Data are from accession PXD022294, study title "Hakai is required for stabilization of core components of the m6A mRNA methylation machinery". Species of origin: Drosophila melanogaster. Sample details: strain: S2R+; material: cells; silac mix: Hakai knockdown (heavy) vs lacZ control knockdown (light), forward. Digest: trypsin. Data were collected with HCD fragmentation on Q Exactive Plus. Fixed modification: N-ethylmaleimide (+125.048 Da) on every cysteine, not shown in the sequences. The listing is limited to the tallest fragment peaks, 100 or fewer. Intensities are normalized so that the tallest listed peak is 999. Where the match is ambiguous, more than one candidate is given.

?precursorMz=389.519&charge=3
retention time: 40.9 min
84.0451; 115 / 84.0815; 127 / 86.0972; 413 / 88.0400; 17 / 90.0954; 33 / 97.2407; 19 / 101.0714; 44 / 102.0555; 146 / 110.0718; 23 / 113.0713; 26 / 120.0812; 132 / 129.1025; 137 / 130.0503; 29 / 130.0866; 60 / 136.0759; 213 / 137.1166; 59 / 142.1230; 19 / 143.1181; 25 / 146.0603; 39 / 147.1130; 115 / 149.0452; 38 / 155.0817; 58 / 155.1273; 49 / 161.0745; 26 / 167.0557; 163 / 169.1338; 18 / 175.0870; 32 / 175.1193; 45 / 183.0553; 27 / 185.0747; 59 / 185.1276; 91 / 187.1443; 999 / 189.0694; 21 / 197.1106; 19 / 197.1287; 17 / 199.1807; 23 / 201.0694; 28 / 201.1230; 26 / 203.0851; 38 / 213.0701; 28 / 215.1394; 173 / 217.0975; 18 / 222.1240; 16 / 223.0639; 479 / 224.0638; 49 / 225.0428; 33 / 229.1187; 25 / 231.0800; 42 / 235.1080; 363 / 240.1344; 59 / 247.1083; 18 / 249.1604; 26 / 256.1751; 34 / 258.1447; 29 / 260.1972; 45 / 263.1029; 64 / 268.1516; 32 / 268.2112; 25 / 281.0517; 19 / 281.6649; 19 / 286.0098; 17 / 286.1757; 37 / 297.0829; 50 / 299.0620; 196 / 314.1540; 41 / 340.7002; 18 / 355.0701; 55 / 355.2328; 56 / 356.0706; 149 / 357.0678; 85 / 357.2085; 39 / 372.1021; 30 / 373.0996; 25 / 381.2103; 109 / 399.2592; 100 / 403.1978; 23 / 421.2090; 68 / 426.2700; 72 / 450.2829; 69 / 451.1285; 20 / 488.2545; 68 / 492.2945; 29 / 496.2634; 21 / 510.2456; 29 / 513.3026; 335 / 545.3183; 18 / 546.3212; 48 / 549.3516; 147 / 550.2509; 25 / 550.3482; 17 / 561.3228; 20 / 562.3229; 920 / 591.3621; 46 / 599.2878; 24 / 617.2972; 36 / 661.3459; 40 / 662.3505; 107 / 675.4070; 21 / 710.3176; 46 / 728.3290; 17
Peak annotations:
mz,ion
84.0451,immonium E-H2O
84.0815,immonium K-NH3
86.0972,immonium L/I
102.0555,immonium E
129.1025,y(1)-H2O
130.0866,y(1)-NH3
136.0759,immonium Y
147.1130,y(1)
240.1344,b(2)-H2O
258.1447,b(2)
260.1972,y(2)
403.1978,b(3)-H2O
421.2090,b(3)
488.2545,y(3)
550.2509,b(4)
599.2878,y(4)-H2O
617.2972,y(4)
728.3290,y(5)-H2O
Proposed peptide: KEYEECIK
Confidence in the match: 0.90
Lower-ranked matches: n/a
Elemental formula: C51H79N11O18S
Explained intensity: 20%
Bond coverage: 6 of 7
Protein: Stress-induced-phosphoprotein 1 (Stip1, Q9VPN5)
Residues the ladder does not order: K1-E2